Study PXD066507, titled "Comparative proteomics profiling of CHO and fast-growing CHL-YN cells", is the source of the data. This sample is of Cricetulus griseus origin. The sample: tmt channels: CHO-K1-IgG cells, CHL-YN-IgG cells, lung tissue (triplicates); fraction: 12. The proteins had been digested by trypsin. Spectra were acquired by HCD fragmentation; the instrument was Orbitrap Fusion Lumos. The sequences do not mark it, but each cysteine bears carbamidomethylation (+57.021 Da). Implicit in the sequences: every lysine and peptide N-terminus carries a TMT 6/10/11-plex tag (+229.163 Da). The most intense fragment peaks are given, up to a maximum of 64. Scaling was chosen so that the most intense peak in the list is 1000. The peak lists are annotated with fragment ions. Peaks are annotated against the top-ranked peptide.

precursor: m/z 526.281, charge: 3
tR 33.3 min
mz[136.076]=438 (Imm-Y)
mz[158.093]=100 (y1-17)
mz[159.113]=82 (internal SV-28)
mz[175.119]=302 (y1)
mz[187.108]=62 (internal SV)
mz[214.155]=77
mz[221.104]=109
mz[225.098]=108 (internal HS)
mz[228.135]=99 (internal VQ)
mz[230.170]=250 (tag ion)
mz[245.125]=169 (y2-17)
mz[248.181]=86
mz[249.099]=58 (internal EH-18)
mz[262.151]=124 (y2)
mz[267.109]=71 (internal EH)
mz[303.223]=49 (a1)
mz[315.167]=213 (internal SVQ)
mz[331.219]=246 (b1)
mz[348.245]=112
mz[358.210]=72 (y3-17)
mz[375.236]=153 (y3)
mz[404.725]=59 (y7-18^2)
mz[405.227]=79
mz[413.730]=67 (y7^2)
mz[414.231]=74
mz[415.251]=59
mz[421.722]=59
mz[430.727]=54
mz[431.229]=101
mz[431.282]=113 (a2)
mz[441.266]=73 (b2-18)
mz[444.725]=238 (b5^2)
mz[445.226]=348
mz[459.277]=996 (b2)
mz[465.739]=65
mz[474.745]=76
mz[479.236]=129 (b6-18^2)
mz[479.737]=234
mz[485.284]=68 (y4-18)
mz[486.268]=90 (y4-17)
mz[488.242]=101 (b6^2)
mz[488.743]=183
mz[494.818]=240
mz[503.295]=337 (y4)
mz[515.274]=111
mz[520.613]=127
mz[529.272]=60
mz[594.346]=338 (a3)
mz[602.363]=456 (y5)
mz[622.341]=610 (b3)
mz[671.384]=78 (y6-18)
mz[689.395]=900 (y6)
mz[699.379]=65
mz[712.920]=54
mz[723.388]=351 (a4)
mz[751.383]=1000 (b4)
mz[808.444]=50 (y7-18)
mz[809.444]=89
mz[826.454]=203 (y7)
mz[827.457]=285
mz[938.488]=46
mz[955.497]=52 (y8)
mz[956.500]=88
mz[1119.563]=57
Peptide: TQYEHSVQISR
Reliability: confident
PTMs: only the fixed ones | Chemical formula: C65[13C]4H110N19[15N]O22 | Monoisotopic mass: 1575.8208 Da | Share of listed intensity explained: 75% | Cleavages seen: 10 of 10 | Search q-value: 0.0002 | Order not fixed by the main ion series: none